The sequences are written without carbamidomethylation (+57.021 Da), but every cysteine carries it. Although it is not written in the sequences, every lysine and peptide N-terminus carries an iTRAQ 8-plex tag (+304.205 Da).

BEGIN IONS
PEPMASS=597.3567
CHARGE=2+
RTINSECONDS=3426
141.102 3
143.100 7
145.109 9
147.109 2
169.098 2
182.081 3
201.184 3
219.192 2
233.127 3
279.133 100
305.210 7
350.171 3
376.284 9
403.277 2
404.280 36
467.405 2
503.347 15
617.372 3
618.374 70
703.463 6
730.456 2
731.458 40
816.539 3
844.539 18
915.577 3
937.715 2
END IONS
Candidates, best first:
1. VVDLLAPY (0.99)
Molecular formula: C50[13C]7H92N11[15N]O15; Monoisotopic mass: 1192.7010 Da; Error: -1.8 ppm; Share of listed intensity explained: 89%; Precursor neutral mass: 1192.699 Da; Peptide ends: one end was not made by the enzyme; Order not shown by the fragments: none
Annotation: 141.102: int. AP-CO | 169.098: int. AP | 182.081: y1 | 279.133: y2 | 305.210: whole tag | 350.171: y3 | 376.284: a1 | 404.280: b1 | 503.347: b2 | 618.374: b3 | 703.463: a4 | 731.458: b4 | 844.539: b5 | 915.577: b6

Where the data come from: Digestion: trypsin. Instrument of acquisition: Q Exactive.